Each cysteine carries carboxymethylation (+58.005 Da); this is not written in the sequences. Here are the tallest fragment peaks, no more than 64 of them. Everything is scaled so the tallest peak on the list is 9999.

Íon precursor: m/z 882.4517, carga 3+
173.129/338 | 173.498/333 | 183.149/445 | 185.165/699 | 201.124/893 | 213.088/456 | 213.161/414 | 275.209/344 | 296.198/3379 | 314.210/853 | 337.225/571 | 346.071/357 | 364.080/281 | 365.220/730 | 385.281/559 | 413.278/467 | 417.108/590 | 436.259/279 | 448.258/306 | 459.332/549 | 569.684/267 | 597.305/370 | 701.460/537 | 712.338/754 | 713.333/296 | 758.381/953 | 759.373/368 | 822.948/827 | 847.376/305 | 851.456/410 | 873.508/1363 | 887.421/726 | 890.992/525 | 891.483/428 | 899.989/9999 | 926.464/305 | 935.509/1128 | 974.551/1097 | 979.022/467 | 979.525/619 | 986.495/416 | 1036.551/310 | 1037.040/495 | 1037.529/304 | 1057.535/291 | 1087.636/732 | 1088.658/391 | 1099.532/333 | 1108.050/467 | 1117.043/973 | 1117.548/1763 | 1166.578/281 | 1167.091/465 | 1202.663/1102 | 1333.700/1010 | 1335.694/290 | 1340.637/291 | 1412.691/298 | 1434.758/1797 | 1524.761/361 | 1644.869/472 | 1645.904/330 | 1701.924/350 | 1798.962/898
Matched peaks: a2+ = 173.13 | int(LV-CO) = 185.17 | b2+ = 201.12 | int(LV) = 213.16 | y2+ = 275.21 | b3-H2O+ = 296.20 | b3+ = 314.21 | int(CDS-H2O) = 346.07 | int(CDS) = 364.08 | int(PGPI) = 365.22 | a4+ = 385.28 | b4+ = 413.28 | y4+ = 459.33 | int(PGPITM) = 597.31 | y6+ = 701.46 | y15++ = 822.95 | b8+ = 847.38 | y16++ = 851.46 | y8+ = 873.51 | y17-H2O++ = 890.99 | y17-NH3++ = 891.48 | y17++ = 899.99 | y18++ = 935.51 | y9+ = 974.55 | y19++ = 979.02 | y19++ isotope = 979.53 | y20++ = 1036.55 | y10+ = 1087.64 | y21-H2O++ = 1108.05 | y21++ = 1117.04 | y21++ isotope = 1117.55 | y22++ = 1166.58 | y11+ = 1202.66 | y12+ = 1333.70 | y13+ = 1434.76 | y15+ = 1644.87 | y16+ = 1701.92 | y17+ = 1798.96
Suggested sequence: LSLVCDSAPGPITMDLTGDLEALKK (0.99)
Modifications: only the fixed ones; Elemental formula: C114H193N27O40S2; Theoretical neutral mass: 2644.3340 Da; Error: -0.3 ppm; Intensity explained: 78%; Cleavages seen: 18 of 24; Species: Mus musculus; Measured neutral mass: 2644.333 Da; Order not shown by the fragments: L1-S2, P11-I12, G18-D19, L20-E21, A22-L23

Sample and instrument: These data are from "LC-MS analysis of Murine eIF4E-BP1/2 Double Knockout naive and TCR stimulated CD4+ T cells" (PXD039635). Derived from Mus musculus. Conditions of this sample: material: CD4+ T cells. The protease used was trypsin. These spectra were measured on Orbitrap Fusion.